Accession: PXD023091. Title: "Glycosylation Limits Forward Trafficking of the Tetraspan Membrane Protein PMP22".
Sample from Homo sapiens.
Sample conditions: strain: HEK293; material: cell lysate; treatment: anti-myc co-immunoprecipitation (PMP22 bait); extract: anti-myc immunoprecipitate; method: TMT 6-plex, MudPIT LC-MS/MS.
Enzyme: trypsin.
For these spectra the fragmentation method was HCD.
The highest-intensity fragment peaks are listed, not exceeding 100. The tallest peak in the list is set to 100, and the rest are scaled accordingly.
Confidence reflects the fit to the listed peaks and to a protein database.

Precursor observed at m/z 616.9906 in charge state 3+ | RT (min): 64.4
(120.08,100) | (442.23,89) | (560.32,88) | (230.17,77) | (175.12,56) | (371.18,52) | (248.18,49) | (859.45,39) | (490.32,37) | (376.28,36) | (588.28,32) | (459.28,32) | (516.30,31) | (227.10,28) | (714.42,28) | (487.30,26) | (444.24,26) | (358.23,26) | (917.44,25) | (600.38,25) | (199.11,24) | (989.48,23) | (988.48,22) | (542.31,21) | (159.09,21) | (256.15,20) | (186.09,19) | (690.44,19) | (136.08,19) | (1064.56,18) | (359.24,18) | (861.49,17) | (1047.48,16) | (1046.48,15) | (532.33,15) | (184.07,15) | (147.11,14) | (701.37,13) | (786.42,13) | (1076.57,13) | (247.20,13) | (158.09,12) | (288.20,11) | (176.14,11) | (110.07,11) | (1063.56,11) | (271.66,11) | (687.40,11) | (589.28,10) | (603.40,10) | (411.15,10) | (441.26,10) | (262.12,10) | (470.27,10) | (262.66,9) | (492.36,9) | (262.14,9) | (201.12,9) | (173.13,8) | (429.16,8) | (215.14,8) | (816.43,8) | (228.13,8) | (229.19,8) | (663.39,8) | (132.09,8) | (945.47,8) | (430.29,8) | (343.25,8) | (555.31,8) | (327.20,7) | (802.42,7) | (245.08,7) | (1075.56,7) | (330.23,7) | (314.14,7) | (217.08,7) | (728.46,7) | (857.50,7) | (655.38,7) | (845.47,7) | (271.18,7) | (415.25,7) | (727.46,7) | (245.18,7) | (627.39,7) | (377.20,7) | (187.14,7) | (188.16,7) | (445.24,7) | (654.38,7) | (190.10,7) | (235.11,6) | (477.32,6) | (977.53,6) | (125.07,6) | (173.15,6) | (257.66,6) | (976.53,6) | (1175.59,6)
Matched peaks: imm. F (120.08), y1-NH3 (158.09), y1 (175.12), intact tag (230.17), y2-NH3 (271.18), y2 (288.20), int PES (314.14), a1 (330.23), b1 (358.23), y3 (359.24), int PESD (429.16), b2-H2O (441.26), b2 (459.28), y4-NH3 (470.27), y4 (487.30), a3 (532.33), b3-H2O (542.31), b3 (560.32), y10-NH3++ (588.28), y5 (600.38), y6 (714.42), b5 (786.42), y7 (861.49), y8 (976.53), y8 iso1 (977.53), b7 (988.48), b7 iso1 (989.48), y9 (1063.56)
Rank 1: (+229.16)-QTTPESDFNLQALR
Match probability: 0.99
Other contenders: nothing close
Modified residues: a TMT 6/10/11-plex tag on the N-terminus; Formula: C77[13C]4H130N21[15N]O27; Precursor error: -4.4 ppm; Explained intensity: 41%; Bonds covered: 12 of 13; From protein: HAUS augmin-like complex subunit 6 (HAUS6, Q7Z4H7); Residues: 821-834; Protein's organism: Homo sapiens; Precursor neutral mass: 1847.950 Da; Residues the ladder does not order: P4-E5